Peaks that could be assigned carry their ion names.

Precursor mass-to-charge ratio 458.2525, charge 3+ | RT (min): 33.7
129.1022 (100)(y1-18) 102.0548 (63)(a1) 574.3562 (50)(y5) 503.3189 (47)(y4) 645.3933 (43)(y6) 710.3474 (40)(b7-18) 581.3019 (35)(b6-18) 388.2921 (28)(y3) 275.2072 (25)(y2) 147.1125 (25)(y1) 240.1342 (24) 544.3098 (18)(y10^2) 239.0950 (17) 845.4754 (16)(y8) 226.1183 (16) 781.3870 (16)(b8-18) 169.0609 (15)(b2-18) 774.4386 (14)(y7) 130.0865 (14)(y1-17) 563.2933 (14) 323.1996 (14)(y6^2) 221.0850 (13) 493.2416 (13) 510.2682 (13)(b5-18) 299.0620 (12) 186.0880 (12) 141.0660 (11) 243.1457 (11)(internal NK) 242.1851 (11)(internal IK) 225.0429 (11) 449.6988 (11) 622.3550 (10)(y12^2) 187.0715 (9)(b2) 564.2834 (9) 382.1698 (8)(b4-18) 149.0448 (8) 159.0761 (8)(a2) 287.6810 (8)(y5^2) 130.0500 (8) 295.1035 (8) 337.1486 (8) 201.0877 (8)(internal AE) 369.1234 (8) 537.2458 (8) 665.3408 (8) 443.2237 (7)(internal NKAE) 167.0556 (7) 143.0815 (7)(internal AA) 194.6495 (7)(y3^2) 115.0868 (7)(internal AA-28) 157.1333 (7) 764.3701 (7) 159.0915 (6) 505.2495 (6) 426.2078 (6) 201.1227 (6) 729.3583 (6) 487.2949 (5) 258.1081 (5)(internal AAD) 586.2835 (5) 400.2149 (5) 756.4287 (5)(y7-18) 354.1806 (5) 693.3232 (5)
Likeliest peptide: EGVNKAEAADIKK
Conf.: very strong
Elemental formula: C58H101N17O21
Calculated monoisotopic mass: 1371.7358 Da
Share of listed intensity explained: 70%
Cleavages seen: 11 of 12
Precursor neutral mass: 1371.736 Da
Order not fixed by the main ion series: N4-K5

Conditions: Proteolytic enzyme: trypsin. Run on Orbitrap Exploris 480, fragmented with HCD.